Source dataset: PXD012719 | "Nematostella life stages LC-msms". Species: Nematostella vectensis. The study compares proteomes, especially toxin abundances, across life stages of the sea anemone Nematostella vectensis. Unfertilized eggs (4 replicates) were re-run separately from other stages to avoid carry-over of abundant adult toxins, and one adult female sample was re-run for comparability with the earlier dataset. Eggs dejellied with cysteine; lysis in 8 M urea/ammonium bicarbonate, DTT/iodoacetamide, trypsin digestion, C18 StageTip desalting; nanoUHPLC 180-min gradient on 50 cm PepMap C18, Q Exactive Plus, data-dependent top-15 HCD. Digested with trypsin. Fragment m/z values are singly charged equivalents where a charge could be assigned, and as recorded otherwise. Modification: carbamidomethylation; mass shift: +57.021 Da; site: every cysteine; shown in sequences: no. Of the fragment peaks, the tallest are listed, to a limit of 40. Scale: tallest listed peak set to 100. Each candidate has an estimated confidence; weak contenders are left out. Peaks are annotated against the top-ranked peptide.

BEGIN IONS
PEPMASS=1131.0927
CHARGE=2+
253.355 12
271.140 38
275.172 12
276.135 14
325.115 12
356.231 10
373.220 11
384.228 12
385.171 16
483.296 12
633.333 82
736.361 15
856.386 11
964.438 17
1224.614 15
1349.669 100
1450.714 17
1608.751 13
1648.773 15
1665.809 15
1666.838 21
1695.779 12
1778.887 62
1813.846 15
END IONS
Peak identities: y3 373.220, y5 633.333, y11 1349.669, y12 1450.714, y14 1665.809, y15 1778.887, b3 271.140, b4 384.228, b5 483.296, y14-NH3 1648.773, a4 356.231
Call: AQALVLNTTPEETFIPYPTR
Reliability: 0.90
Mods: none
Elemental formula: C103H161N25O32
Mass error: -1.4 ppm
Intensity explained: 67%
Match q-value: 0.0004
Taxon: Nematostella vectensis
Residues the ladder does not order: A1-A3, N7-T8, P10-I15, P16-Y17, P18-R20